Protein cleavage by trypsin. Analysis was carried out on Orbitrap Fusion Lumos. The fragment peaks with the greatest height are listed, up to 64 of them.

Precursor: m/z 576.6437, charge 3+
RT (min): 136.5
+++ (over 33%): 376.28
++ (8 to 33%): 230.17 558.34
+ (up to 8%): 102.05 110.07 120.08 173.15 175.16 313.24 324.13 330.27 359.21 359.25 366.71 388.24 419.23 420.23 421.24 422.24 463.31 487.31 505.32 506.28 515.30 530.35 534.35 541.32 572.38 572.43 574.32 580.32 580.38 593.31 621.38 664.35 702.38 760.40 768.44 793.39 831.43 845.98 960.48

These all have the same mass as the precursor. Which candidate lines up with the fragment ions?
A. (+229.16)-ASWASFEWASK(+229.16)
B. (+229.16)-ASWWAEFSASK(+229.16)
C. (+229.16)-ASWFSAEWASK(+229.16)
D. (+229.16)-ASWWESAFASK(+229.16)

B ((+229.16)-ASWWAEFSASK(+229.16)).

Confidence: secure
Ion assignments: 102.05 Imm-E; 120.08 Imm-F; 230.17 cleaved tag; 359.25 y1-NH3; 376.28 y1; 388.24 b2; 463.31 y2; 534.35 y3; 574.32 b3; 621.38 y4; 760.40 b4; 768.44 y5; 831.43 b5; 960.48 b6